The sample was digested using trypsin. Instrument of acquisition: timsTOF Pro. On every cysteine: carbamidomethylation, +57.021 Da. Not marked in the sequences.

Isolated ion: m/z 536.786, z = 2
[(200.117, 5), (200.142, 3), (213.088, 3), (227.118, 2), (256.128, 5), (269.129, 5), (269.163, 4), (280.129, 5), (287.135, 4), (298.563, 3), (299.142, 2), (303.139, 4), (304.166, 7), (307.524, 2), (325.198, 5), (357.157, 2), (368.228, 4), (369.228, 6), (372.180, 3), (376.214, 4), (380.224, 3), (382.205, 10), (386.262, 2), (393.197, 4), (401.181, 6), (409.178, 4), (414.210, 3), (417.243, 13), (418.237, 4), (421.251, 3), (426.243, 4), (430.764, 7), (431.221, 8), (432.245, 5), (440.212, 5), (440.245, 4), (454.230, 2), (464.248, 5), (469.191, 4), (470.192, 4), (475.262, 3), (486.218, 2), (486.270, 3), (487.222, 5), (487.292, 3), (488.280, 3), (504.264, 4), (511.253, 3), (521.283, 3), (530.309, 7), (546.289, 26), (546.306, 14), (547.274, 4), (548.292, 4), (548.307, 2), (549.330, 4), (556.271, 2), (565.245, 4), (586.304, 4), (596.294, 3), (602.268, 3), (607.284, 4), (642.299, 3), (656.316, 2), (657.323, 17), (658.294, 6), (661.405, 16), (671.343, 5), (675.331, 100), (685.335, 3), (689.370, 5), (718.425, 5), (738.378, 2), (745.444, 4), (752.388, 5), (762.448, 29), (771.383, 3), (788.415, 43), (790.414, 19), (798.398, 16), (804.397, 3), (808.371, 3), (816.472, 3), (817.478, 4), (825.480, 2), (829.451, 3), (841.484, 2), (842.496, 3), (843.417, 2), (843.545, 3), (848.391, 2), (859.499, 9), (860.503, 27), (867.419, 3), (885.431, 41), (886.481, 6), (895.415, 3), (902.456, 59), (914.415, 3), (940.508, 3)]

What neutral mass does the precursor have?
That works out to 1071.557 Da: (m/z − 1.00728) × 2.

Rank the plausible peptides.
GLNLEELER, 99%

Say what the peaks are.
304.166: y2
417.243: y3
546.289: y4
675.331: y5
788.415: y6
902.456: y7
287.135: y2-NH3
657.323: y5-H2O
771.383: y6-NH3
885.431: y7-NH3
380.224: b4-H2O
752.388: b7-NH3
486.218: NLEE internal

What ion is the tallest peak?
The signal at m/z 675.331 is annotated y5: the last 5 residues (EELER), charge 1+.

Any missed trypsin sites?
Missed sites: 0.

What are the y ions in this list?
y2, y3, y4, y5, y6 and y7.